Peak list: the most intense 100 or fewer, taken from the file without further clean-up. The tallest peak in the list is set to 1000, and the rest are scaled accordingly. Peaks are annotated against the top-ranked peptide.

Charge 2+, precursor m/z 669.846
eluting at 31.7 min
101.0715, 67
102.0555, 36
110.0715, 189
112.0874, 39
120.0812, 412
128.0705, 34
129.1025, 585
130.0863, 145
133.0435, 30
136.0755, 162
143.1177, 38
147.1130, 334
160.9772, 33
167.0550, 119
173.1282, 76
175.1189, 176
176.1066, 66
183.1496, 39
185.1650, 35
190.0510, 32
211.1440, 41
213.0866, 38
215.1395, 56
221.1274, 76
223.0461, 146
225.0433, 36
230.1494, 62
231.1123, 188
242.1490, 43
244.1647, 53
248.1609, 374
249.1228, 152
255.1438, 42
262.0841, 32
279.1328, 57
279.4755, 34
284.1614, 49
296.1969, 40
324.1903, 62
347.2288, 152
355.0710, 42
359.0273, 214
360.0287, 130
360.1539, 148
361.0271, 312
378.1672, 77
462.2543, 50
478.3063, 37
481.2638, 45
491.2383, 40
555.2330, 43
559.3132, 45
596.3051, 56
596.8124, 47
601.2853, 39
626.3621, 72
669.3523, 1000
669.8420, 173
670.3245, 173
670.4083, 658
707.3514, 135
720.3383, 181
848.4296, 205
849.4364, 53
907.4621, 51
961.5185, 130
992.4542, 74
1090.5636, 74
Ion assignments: 129.1025 is y1-H2O, 120.0812 is imm. F, 248.1609 is y2, 147.1130 is y1, 848.4296 is y7, 231.1123 is b2-H2O, 720.3383 is y6, 669.8420 is p++, 347.2288 is y3, 249.1228 is b2, 360.1539 is b3-H2O, 130.0863 is y1-NH3, 961.5185 is y8, 378.1672 is b3, 221.1274 is a2, 992.4542 is b8, 1090.5636 is y9, 230.1494 is y2-H2O, 596.3051 is y10++, 849.4364 is y7 isotope, 462.2543 is y4, 596.8124 is y10++ isotope, 481.2638 is y8++, 102.0555 is imm. E
Candidate: FTELKEEDVTK [0.99]
Modifications: none; Chemical formula: C59H95N13O22; Matched intensity: 44%; Organism: Homo sapiens; Neutral mass: 1337.677 Da; Residues the ladder does not order: none

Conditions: Sampled organism(s): Homo sapiens. Sample details: material: liver tissue; method: LC-MS/MS, Q Exactive HF. Peptides were fragmented with HCD.